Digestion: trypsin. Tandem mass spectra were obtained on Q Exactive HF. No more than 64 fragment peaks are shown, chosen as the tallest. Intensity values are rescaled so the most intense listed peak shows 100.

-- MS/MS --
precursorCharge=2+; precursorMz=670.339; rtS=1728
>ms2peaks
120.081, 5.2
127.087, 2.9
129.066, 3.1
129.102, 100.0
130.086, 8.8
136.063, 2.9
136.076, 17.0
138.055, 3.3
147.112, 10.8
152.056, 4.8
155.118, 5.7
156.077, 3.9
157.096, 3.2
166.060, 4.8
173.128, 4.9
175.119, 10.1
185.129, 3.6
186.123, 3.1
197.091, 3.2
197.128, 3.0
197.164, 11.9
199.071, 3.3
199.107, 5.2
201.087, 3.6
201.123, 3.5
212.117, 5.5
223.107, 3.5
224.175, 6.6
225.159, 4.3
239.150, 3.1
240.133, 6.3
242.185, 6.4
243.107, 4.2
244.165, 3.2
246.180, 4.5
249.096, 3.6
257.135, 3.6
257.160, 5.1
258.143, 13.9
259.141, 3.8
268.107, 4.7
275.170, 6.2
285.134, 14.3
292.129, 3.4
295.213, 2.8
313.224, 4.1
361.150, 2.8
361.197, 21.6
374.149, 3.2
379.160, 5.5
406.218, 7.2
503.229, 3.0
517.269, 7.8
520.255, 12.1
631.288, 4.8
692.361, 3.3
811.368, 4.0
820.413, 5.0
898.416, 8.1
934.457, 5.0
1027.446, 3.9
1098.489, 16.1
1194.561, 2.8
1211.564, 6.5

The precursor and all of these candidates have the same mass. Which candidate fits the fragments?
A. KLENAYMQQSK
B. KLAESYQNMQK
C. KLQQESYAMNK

B
Matched b and y ions: 4 for A, 14 for B and 4 for C.

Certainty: confident
Peak assignments: 147.11 y1; 275.17 y2; 406.22 y3; 520.26 y4; 811.37 y6; 898.42 y7; 1027.45 y8; 1098.49 y9; 1211.56 y10; 242.19 b2; 313.22 b3; 692.36 b6; 820.41 b7; 934.46 b8; 129.10 y1-H2O; 130.09 y1-NH3; 257.16 y2-H2O; 258.14 y2-NH3; 503.23 y4-NH3; 631.29 y5-NH3; 1194.56 y10-NH3; 224.18 b2-H2O; 225.16 b2-NH3; 295.21 b3-H2O; 361.15 SYQ-H2O internal; 374.15 QNM internal; 379.16 SYQ internal; 136.08 immonium Y